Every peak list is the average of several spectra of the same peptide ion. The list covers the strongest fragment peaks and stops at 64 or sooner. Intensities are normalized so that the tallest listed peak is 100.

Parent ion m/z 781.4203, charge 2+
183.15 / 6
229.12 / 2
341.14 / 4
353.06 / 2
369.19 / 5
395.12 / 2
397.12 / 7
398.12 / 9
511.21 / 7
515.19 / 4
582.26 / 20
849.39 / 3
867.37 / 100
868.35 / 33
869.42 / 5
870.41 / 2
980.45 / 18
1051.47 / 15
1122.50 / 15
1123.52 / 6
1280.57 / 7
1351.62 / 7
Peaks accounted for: 515.19 -> y4+, 867.37 -> y8+, 980.45 -> y9+, 1051.47 -> y10+, 1122.50 -> y11+, 1280.57 -> y13+, 1351.62 -> y14+, 369.19 -> b4+, 511.21 -> b6+, 582.26 -> b7+, 849.39 -> y8-H2O+, 183.15 -> a2+, 341.14 -> a4+, 868.35 -> y8+ iso1, 1123.52 -> y11+ iso1
Best match: LPASAAALPAPSPQDR
Conf.: very high
Modifications: none | Intensity explained: 89% | Bond coverage: 8 of 15 | Stretches of unproven order: L1-P2, P9-S12, P13-R16

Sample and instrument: The sample derives from Zea mays. Which fragmentation method? HCD. The fragment scans are low resolution (about ±0.5 m/z).